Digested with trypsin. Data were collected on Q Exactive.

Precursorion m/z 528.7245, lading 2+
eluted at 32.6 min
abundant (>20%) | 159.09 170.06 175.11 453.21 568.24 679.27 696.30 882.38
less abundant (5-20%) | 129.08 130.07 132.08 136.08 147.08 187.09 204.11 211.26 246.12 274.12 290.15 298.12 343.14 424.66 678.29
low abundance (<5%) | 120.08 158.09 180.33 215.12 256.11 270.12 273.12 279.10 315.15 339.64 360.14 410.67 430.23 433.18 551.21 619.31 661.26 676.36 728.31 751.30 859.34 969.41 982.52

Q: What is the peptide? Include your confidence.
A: SSWQDYDR (99%)

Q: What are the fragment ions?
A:
immonium Y	136.08
a2	147.08
y1-NH3	158.09
immonium W	159.09
int(SW-CO)	246.12
int(SW-H2O)	256.11
y2-NH3	273.12
int(SW)	274.12
int(DY)	279.10
y2	290.15
int(WQ)	315.15
y5-H2O^2+	339.64
b3-H2O	343.14
y6-NH3^2+	433.18
y3	453.21
y4-NH3	551.21
y4	568.24
y5-H2O	678.29
y5-NH3	679.27
y5	696.30
y6	882.38
y7	969.41